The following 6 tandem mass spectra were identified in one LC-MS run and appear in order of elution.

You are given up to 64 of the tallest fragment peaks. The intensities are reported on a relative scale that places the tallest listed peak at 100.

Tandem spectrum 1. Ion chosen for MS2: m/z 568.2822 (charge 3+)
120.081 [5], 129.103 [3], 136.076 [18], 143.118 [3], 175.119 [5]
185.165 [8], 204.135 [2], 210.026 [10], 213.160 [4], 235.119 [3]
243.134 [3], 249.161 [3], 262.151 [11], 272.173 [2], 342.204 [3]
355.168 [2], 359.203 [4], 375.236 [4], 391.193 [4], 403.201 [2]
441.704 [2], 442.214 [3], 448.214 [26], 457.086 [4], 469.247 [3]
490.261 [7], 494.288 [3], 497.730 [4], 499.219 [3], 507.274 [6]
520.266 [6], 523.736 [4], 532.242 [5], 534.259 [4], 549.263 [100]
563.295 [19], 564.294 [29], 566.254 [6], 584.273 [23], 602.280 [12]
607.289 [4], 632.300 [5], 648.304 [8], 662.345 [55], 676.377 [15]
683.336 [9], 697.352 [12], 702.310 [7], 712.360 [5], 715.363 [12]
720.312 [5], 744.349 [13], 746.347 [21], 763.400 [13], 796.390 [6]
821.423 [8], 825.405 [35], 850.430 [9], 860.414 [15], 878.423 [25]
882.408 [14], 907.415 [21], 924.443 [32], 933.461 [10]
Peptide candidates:
1. ETQKDIYYITGESR (secure, 99%)
Modified residues: none | Chemical formula: C74H115N19O27 | Calculated monoisotopic mass: 1701.8210 Da | Explained intensity: 52% | Protein match: Histidine kinase/HSP90-like ATPase domain-containing protein (PPAR00522_LOCUS4329, A0A7S0YC02) | Neutral mass: 1701.825 Da
Fragment annotation:
| m/z | ion |
|---|---|
| 175.119 | y1 |
| 262.151 | y2 |
| 391.193 | y3 |
| 448.214 | y4 |
| 549.263 | y5 |
| 662.345 | y6 |
| 825.405 | y7 |
| 602.280 | b5 |
| 715.363 | b6 |
| 878.423 | b7 |
| 532.242 | y5-NH3 |
| 469.247 | b4-H2O |
| 584.273 | b5-H2O |
| 697.352 | b6-H2O |
| 860.414 | b7-H2O |
| 648.304 | b11-NH3 2+ |
| 850.430 | a7 |
| 136.076 | immonium Y |

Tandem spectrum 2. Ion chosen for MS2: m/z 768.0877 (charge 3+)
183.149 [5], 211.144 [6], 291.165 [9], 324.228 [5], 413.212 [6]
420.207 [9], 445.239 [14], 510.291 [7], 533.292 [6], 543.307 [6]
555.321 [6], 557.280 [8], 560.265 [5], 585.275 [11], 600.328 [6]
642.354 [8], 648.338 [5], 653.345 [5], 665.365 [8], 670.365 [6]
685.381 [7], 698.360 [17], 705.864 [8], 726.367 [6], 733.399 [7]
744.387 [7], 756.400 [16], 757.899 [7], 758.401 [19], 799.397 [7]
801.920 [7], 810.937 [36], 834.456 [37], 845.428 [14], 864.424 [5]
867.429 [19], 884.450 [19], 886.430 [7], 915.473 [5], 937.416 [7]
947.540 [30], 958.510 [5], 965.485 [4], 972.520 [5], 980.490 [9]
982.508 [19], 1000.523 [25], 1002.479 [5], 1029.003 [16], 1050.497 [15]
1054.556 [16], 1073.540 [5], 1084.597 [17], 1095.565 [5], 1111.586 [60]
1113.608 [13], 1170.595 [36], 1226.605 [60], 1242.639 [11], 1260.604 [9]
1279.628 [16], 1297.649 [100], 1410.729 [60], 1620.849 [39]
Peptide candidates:
1. VANQLGVPIIADGGIQNSGHITK (secure, 99%)
Modified residues: none | Chemical formula: C100H168N30O32 | Calculated monoisotopic mass: 2301.2441 Da | Explained intensity: 52% | Protein match: Inosine-5'-monophosphate dehydrogenase (PPAR00522_LOCUS1861, A0A7S0UKQ8) | Neutral mass: 2301.241 Da
Fragment annotation:
| m/z | ion |
|---|---|
| 555.321 | y5 |
| 642.354 | y6 |
| 756.400 | y7 |
| 884.450 | y8 |
| 1054.556 | y10 |
| 1111.586 | y11 |
| 1226.605 | y12 |
| 1297.649 | y13 |
| 1410.729 | y14 |
| 705.864 | y14 2+ |
| 1620.849 | y16 |
| 810.937 | y16 2+ |
| 413.212 | b4 |
| 867.429 | y8-NH3 |
| 1279.628 | y13-H2O |
| 801.920 | y16-H2O 2+ |
| 665.365 | b7-NH3 |
| 183.149 | PI-CO internal |
| 211.144 | PI internal |
| 324.228 | PII internal |
| 510.291 | PIIAD internal |

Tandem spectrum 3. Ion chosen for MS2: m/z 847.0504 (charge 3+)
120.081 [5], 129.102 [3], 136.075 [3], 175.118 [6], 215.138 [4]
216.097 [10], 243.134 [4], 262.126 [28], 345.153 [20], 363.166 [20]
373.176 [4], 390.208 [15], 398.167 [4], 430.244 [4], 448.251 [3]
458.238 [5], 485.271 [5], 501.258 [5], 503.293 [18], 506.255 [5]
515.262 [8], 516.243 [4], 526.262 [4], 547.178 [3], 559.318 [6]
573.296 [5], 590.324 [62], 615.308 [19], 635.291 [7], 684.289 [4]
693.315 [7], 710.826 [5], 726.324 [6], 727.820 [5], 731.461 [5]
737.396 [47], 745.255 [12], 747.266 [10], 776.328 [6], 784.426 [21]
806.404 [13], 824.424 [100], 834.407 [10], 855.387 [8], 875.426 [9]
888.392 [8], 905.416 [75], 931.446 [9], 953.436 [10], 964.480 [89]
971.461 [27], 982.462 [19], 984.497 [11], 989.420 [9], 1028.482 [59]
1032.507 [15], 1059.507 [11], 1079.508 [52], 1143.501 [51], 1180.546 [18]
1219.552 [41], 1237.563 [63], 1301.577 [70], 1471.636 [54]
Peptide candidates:
1. FNTIGVSDGISM(+15.99)GTDGM(+15.99)SFSLQSR (secure, 99%)
Modified residues: oxidation on M12 and oxidation on M17 | Chemical formula: C105H167N29O40S2 | Calculated monoisotopic mass: 2538.1367 Da | Explained intensity: 60% | Protein match: dihydroxy-acid dehydratase (PPAR00522_LOCUS10829, A0A7S0YG48) | Neutral mass: 2538.129 Da
Fragment annotation:
| m/z | ion |
|---|---|
| 175.118 | y1 |
| 390.208 | y3 |
| 503.293 | y4 |
| 590.324 | y5 |
| 737.396 | y6 |
| 824.424 | y7 |
| 971.461 | y8 |
| 1028.482 | y9 |
| 1143.501 | y10 |
| 1301.577 | y12 |
| 363.166 | b3 |
| 573.296 | y5-NH3 |
| 964.480 | y9-CH4SO |
| 1079.508 | y10-CH4SO |
| 1471.636 | y14-CH4SO |
| 345.153 | b3-H2O |
| 458.238 | b4-H2O |
| 515.262 | b5-H2O |
| 516.243 | b5-NH3 |
| 615.308 | b6-NH3 |
| 215.138 | TI internal |
| 216.097 | NT internal |
| 120.081 | immonium F |

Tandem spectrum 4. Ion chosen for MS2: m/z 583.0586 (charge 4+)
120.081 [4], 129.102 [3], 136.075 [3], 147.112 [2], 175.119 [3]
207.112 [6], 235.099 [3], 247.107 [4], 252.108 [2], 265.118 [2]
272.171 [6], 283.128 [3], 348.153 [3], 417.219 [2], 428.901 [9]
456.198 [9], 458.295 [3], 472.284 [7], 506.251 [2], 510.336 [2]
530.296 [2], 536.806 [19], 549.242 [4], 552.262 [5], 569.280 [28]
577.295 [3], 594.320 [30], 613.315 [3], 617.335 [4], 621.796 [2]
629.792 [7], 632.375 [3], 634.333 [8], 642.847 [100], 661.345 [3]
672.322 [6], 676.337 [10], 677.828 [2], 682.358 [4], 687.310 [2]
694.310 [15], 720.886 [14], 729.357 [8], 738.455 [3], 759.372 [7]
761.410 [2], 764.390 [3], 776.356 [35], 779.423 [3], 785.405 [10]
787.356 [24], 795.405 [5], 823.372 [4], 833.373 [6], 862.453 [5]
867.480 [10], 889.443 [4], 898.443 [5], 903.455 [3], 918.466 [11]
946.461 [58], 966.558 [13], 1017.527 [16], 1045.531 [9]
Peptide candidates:
1. FDREIDIGVPDETGRLEVLR (probable, 90%)
Modified residues: none | Chemical formula: C101H165N29O34 | Calculated monoisotopic mass: 2328.2074 Da | Explained intensity: 53% | Protein match: Cell division cycle protein 48 (PPAR00522_LOCUS7391, A0A6U0V8L6) | Neutral mass: 2328.205 Da
Fragment annotation:
| m/z | ion |
|---|---|
| 175.119 | y1 |
| 472.284 | y8 2+ |
| 536.806 | y9 2+ |
| 594.320 | y10 2+ |
| 642.847 | y11 2+ |
| 428.901 | y11 3+ |
| 720.886 | y13 2+ |
| 776.356 | b6 |
| 889.443 | b7 |
| 946.461 | b8 |
| 1045.531 | b9 |
| 634.333 | y11-NH3 2+ |
| 898.443 | b16-H2O 2+ |
| 918.466 | a8 |
| 120.081 | immonium F |

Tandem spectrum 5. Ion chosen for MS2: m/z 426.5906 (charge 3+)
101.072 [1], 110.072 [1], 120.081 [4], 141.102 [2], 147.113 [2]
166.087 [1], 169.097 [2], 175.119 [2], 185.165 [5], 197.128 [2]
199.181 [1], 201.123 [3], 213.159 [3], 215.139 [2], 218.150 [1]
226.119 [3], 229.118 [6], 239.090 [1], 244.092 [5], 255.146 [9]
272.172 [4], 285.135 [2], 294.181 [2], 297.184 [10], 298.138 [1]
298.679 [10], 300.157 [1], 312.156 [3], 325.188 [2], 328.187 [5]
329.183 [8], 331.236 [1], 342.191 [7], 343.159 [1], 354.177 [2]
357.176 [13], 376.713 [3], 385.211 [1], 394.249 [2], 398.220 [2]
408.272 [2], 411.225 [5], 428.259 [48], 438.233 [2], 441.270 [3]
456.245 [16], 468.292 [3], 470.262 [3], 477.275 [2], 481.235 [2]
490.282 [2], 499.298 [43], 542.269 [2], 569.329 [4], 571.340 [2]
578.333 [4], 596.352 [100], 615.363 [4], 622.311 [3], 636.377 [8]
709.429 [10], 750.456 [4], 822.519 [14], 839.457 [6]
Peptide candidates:
1. GADLVIIPAGVPR (secure, 99%)
Modified residues: none | Chemical formula: C58H100N16O16 | Calculated monoisotopic mass: 1276.7503 Da | Explained intensity: 76% | Protein match: Malate dehydrogenase (PPAR00522_LOCUS17819, A0A6U0Y689) | Neutral mass: 1276.750 Da
Fragment annotation:
| m/z | ion |
|---|---|
| 175.119 | y1 |
| 272.172 | y2 |
| 428.259 | y4 |
| 499.298 | y5 |
| 596.352 | y6 |
| 298.679 | y6 2+ |
| 709.429 | y7 |
| 822.519 | y8 |
| 244.092 | b3 |
| 357.176 | b4 |
| 456.245 | b5 |
| 569.329 | b6 |
| 255.146 | y2-NH3 |
| 438.233 | b5-H2O |
| 101.072 | a2 |
| 329.183 | a4 |
| 141.102 | PA-CO internal |
| 169.097 | PA internal |
| 185.165 | LV-CO internal |
| 197.128 | VP internal |
| 201.123 | DL-CO internal |
| 213.159 | LV internal |
| 226.119 | PAG internal |
| 229.118 | DL internal |
| 300.157 | ADL internal |
| 325.188 | PAGV internal |
| 328.187 | DLV internal |
| 441.270 | DLVI internal |

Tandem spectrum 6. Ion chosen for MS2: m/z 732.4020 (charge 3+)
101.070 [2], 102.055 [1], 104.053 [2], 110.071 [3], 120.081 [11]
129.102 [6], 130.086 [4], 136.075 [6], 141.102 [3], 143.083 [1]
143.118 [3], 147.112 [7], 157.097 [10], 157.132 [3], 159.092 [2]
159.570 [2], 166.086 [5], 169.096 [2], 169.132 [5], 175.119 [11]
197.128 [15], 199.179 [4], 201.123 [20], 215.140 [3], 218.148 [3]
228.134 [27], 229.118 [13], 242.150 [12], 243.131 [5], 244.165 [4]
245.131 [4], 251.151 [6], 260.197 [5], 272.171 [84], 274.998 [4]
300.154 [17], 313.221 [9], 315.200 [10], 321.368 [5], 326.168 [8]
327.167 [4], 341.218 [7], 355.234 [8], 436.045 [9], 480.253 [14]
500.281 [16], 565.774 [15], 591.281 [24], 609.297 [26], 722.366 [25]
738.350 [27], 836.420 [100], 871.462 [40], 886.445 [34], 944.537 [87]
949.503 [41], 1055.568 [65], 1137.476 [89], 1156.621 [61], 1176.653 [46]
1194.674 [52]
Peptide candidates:
1. VGALLMVDMAHISGLVAAGELK (probable, 90%)
Modified residues: none | Chemical formula: C97H167N25O28S2 | Calculated monoisotopic mass: 2194.1854 Da | Explained intensity: 23% | Neutral mass: 2194.184 Da
Fragment annotation:
| m/z | ion |
|---|---|
| 147.112 | y1 |
| 260.197 | y2 |
| 944.537 | y10 |
| 1194.674 | y12 |
| 157.097 | b2 |
| 228.134 | b3 |
| 341.218 | b4 |
| 130.086 | y1-NH3 |
| 129.102 | a2 |
| 313.221 | a4 |
| 242.150 | GAL internal |
| 300.154 | GEL internal |
| 355.234 | GALL internal |
| 102.055 | immonium E |
| 104.053 | immonium M |
| 110.071 | immonium H |

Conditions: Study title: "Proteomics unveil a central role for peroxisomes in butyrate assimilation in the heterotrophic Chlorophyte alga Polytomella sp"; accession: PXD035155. The sample analysed here came from Polytomella sp. SAG 198.80. Recorded for this sample: strain: SAG 198.80; material: cells; medium: HBP medium with butyrate (1 gC/L); time: exponential growth phase. The proteins underwent trypsin digestion. The data come from Q Exactive HF.